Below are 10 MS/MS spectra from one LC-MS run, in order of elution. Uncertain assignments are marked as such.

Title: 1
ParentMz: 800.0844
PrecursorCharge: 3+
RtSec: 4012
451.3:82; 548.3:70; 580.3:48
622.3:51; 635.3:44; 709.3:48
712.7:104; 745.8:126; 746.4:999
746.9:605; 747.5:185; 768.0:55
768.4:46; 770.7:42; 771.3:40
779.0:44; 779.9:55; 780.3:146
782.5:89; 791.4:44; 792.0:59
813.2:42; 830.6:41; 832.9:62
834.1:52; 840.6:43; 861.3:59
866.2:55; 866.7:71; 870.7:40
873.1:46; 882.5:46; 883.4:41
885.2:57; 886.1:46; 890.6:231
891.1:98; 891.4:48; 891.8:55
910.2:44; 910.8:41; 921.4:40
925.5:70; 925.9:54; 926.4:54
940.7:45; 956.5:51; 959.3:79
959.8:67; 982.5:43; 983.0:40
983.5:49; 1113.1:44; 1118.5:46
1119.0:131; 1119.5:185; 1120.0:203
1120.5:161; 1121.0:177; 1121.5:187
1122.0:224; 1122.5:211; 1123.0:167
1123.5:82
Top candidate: [TMTpro]-ENERFFGDSAASM[Oxidation]AIK[TMTpro] with an M+1 precursor 55%; alternatively [TMTpro]-ENELC[Carbamidomethyl]STTAYFRGNK[TMTpro] 20%
The fragments do not clearly separate these candidates.
Fragment ions for the first candidate:
y1	451.3
b2	548.3
y3	635.3
y4	782.5
y14(2+)	925.5
y6	940.7

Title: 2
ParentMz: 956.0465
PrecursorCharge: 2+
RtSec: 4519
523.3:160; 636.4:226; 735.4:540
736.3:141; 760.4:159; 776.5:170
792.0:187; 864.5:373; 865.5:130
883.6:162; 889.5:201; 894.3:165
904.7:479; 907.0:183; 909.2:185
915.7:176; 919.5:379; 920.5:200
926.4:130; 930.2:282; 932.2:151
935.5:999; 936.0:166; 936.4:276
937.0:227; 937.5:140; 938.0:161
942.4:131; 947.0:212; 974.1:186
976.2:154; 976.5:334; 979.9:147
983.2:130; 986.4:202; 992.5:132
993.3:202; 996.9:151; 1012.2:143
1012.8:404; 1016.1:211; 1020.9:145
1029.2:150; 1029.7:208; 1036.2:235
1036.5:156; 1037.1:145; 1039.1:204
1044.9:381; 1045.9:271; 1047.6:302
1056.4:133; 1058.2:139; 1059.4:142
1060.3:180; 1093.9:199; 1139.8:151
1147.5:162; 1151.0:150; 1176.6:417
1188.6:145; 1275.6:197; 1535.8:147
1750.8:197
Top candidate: [TMTpro]-AFLVEAGPQENK[TMTpro] 99%
Fragment ions:
b2	523.3
b3	636.4
b4	735.4
b4+i	736.3
b5	864.5
b5+i	865.5
y5	919.5
y5+i	920.5
b6	935.5
parent-H2O(2+)	947.0
y6	976.5
b7	992.5
y7	1047.6
y8	1176.6
y9	1275.6
y11	1535.8

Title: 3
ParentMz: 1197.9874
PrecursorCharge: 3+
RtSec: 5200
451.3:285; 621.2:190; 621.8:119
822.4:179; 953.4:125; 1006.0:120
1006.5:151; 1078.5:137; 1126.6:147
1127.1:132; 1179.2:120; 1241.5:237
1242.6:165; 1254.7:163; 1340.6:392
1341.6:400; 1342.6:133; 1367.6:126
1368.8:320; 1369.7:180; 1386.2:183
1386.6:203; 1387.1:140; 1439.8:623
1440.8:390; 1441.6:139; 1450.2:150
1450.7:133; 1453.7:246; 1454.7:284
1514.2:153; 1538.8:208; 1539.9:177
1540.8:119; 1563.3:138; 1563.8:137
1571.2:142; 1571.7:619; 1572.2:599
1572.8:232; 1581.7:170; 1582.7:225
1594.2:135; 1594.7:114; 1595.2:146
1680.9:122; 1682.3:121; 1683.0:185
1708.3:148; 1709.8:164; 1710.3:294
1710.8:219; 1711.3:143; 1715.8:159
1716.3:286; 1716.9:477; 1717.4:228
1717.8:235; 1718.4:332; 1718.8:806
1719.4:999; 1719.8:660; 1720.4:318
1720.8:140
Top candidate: [TMTpro]-TQGGSQTNYVLQTEELVANK[TMTpro]QQN[Deamidated]K[TMTpro] 40%; alternatively [TMTpro]-TQGGSQTNYVLQTEELVANK[TMTpro]Q[Deamidated]QNK[TMTpro] 35%; alternatively [TMTpro]-TQGGSQTNYVLQTEELVANK[TMTpro]QQ[Deamidated]NK[TMTpro] 15%; alternatively [TMTpro]-TQGGSQTNYVLQTEELVAN[Deamidated]K[TMTpro]QQNK[TMTpro] 10%
These differ only in where the modification sits.
Fragment ions for the first candidate:
y1	451.3
y4	822.4
y19(3+)	953.4
y12(2+)	1006.5
b8	1078.5
y14(2+)	1126.6
b9	1241.5
b9+i	1242.6
y5	1254.7
b10	1340.6
b10+i	1341.6
y6	1368.8
y6+i	1369.7
b20(2+)	1386.2
y7	1439.8
y7+i	1440.8
b21(2+)	1450.2
b11	1453.7
b22(2+)	1514.2
y8	1538.8
y8+i	1539.9
b23(2+)	1571.7
b12	1581.7
y23(2+)	1594.2
b13	1683.0

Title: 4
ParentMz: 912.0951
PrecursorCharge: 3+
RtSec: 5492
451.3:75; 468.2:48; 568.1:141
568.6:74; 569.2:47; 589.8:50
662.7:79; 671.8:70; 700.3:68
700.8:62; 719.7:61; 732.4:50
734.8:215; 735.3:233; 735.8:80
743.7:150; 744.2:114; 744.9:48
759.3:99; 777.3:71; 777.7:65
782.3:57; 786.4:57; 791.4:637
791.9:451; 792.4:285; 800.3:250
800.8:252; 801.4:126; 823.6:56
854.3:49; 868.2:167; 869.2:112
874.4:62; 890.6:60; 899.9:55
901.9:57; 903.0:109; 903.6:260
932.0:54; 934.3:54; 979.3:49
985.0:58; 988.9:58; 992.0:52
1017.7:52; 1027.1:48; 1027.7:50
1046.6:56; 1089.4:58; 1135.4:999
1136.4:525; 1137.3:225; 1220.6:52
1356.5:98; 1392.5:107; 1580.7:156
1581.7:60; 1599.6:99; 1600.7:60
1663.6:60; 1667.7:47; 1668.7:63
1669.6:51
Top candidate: [TMTpro]-MHSVN[Deamidated]GYTFGSLPGLSMC[Carbamidomethyl]AEDR 60%
Fragment ions:
y10(2+)	568.1
b9(2+)	671.8
b10(2+)	700.3
b11-H2O(2+)	734.8
b11(2+)	743.7
b4	759.3
b12-H2O(2+)	791.4
b12(2+)	800.8
y7	868.2
y7+i	869.2
b5	874.4
y18-H2O(2+)	979.3
y10	1135.4
y10+i	1136.4
y13	1392.5
b12	1599.6
b12+i	1600.7

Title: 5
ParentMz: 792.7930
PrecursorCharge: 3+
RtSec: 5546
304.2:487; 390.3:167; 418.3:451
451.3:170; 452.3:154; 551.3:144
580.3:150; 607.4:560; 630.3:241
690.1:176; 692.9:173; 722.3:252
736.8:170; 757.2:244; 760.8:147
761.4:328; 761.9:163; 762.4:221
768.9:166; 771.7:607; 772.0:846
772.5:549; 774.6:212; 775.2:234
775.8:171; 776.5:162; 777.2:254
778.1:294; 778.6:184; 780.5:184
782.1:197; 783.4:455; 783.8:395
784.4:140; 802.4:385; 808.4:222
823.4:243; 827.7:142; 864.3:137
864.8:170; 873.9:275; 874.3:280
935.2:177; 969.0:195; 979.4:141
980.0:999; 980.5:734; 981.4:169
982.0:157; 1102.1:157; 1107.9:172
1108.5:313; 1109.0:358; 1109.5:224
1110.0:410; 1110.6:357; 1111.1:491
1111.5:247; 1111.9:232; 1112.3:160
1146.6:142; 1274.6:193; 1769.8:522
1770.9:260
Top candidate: [TMTpro]-LPDATPTELAELVN[Deamidated]K[TMTpro]R 45%
Fragment ions:
y2(2+)	304.2
a1	390.3
b1	418.3
y2	607.4
b3	630.3
y3 or b11(2+)	722.3
b12(2+)	778.6
b5	802.4
y13(2+)	874.3
y15(2+)	980.0
b15(2+)	1102.1
b14	1769.8
b14+i	1770.9

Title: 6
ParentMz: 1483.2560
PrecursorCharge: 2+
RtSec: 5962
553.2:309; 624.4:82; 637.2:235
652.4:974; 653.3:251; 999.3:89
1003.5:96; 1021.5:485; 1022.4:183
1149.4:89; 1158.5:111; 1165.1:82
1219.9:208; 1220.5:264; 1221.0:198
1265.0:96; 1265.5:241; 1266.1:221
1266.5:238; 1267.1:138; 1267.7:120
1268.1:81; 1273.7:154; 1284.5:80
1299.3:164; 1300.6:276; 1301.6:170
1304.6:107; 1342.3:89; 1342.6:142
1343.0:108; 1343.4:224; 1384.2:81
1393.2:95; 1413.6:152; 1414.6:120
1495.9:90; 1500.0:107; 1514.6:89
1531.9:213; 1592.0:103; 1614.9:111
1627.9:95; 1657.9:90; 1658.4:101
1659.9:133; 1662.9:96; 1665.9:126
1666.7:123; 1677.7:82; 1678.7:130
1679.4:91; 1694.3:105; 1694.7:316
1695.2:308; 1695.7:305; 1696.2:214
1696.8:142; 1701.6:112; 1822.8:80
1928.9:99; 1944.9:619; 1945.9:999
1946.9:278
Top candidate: [TMTpro]-TFVPGSQPGEFTLGNIQNHPGLTSY 90%
Fragment ions:
b2	553.2
a3	624.4
y6	637.2
b3	652.4
b3+i	653.3
b7-H2O	1003.5
b7	1021.5
b7+i	1022.4
b9-NH3	1158.5
b19(2+)	1165.1
y12	1300.6
y12+i	1301.6
b10	1304.6
y13	1413.6
y13+i	1414.6
y14	1514.6
b13	1665.9
b13+i	1666.7
y18	1944.9

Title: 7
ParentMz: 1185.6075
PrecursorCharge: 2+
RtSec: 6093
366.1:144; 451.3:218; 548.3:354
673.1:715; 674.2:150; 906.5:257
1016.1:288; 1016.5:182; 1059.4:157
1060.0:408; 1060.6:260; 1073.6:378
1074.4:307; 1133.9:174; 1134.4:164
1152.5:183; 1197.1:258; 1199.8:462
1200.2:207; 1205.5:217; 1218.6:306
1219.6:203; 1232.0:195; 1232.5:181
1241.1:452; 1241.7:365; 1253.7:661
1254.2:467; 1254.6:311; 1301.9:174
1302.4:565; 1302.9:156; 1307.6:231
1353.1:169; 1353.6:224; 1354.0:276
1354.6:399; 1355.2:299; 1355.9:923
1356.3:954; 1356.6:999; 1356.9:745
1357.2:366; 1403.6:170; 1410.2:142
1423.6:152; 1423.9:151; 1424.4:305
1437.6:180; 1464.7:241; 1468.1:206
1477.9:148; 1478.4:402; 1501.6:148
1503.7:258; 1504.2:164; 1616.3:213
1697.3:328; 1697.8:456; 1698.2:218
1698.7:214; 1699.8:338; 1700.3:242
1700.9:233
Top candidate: no confident match

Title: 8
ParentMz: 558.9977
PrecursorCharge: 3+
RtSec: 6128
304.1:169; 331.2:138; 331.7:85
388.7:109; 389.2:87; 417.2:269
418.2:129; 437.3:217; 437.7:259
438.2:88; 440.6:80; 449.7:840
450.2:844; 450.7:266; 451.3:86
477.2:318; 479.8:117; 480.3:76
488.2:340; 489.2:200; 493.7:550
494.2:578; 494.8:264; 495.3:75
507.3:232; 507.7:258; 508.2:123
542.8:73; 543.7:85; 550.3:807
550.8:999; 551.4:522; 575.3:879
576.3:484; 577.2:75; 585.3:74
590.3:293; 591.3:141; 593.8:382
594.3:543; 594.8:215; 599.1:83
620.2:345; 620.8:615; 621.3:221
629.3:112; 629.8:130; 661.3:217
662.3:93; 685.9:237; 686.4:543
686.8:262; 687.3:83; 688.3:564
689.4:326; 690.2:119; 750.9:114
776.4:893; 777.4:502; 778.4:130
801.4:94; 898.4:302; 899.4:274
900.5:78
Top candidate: [TMTpro]-ATIADPILSALER with an M+1 precursor 99%
Fragment ions:
y2	304.1
y3	417.2
b6(2+)	437.7
y8-H2O(2+)	440.6
y8(2+)	450.2
b2	477.2
y4	488.2
b7(2+)	494.2
y9(2+)	507.7
y10(2+)	542.8
b8(2+)	550.8
y5	575.3
b3	590.3
b3+i	591.3
b9(2+)	594.3
b10(2+)	629.8
b4	661.3
b4+i	662.3
b11(2+)	686.4
y6	688.3
y6+i	689.4
b12(2+)	750.9
b5	776.4
b5+i	777.4
y7	801.4
y8	898.4

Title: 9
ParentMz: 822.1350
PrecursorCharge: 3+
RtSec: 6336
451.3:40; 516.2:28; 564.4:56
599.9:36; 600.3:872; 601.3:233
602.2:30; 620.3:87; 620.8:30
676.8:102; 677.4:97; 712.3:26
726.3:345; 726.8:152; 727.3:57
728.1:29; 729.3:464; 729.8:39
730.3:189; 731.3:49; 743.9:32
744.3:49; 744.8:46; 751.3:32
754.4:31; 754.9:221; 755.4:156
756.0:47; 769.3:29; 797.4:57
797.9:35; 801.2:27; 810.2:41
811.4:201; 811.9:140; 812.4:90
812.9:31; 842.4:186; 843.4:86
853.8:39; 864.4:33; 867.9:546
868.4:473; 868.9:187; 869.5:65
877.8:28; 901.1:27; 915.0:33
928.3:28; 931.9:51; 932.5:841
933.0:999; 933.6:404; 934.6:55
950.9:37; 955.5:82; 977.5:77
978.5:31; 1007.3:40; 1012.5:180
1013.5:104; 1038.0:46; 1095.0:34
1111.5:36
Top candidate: [TMTpro]-HAAGVLAEADLVGLLEPINTR with an M+1 precursor 99%
Fragment ions:
y5	600.3
y5+i	601.3
b10(2+)	620.3
b11(2+)	676.8
b12(2+)	726.3
y6	729.3
b13(2+)	754.9
b14(2+)	811.4
y7	842.4
y7+i	843.4
b15(2+)	867.9
b16(2+)	933.0
y8	955.5
y9	1012.5
y9+i	1013.5
y10	1111.5

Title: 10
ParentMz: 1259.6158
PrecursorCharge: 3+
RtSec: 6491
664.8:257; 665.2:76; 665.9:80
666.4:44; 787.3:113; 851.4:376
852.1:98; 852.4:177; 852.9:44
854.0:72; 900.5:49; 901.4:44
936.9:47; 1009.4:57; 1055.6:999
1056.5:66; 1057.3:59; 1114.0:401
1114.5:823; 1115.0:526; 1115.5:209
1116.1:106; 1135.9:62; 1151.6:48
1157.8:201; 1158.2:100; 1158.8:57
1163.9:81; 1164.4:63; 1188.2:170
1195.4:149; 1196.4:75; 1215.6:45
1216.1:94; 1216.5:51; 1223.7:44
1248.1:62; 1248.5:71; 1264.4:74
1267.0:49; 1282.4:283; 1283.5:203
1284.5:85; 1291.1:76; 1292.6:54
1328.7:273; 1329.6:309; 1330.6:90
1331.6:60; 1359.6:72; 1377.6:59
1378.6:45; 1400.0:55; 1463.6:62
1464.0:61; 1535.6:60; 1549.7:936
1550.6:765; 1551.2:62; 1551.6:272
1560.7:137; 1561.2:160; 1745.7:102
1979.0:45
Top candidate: [TMTpro]-C[Carbamidomethyl]TEEGQWSPGIPVC[Carbamidomethyl]APITC[Carbamidomethyl]PPPSVPM[Oxidation]FATLR with an M+1 precursor 90%
Fragment ions:
y12(2+)	664.8
y7	851.4
y15(2+)	852.1
y16(2+)	900.5
b6	1009.4
y20(2+)	1114.5
b7	1195.4
b7+i	1196.4
b19-H2O(2+)	1215.6
y23(2+)	1248.1
b8	1282.4
b8+i	1283.5
y24(2+)	1291.1
y12	1328.7
b11	1549.7
b11+i	1550.6
b13	1745.7

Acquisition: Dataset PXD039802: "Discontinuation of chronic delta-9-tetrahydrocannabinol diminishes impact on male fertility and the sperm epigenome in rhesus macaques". Sample source (organism): Macaca mulatta. Conditions of this sample: run type: fraction series; material: seminal fluid; mixed conditions: pre-THC, moderate THC, heavy THC and post-discontinuation samples plus pooled reference. Enzyme: trypsin. Instrument: Orbitrap Fusion. Fragments were measured at unit resolution, so match them within 0.5 m/z.